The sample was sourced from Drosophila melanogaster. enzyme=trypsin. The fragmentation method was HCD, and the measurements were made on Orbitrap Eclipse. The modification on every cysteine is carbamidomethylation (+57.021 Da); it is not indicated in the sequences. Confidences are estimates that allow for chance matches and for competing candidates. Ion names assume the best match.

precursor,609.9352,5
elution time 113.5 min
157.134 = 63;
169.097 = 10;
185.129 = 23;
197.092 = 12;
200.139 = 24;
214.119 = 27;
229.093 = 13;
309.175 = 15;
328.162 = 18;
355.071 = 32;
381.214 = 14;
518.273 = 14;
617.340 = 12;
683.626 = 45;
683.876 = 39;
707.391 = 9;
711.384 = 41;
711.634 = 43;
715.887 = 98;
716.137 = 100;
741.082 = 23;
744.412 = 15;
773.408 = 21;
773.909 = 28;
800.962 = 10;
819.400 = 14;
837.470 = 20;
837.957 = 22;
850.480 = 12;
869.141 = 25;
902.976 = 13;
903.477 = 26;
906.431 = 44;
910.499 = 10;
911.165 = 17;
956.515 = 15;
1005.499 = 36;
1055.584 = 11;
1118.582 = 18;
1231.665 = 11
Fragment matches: 197.09 -> b2-17; 214.12 -> b2; 309.18 -> y5^2; 328.16 -> b3; 381.21 -> y3; 518.27 -> y4; 617.34 -> y5; 741.08 -> y19^3; 819.40 -> y7; 869.14 -> y23^3; 906.43 -> y8; 1005.50 -> y9; 1118.58 -> y10; 1231.67 -> y11
Sequence: VNNLGNNVTFERSKLKLIVSSDVHFSK
Confidence: almost certain, 99%
Lower-ranked matches: none
Modified residues: none | Calculated monoisotopic mass: 3044.6407 Da | Precursor mass error: -0.4 ppm | Bond coverage: 12 of 26 | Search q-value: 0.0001 | Neutral mass: 3044.640 Da | Residues the ladder does not order: V1-N2, G5-V8, T9-K16, S21-D22, F25-K27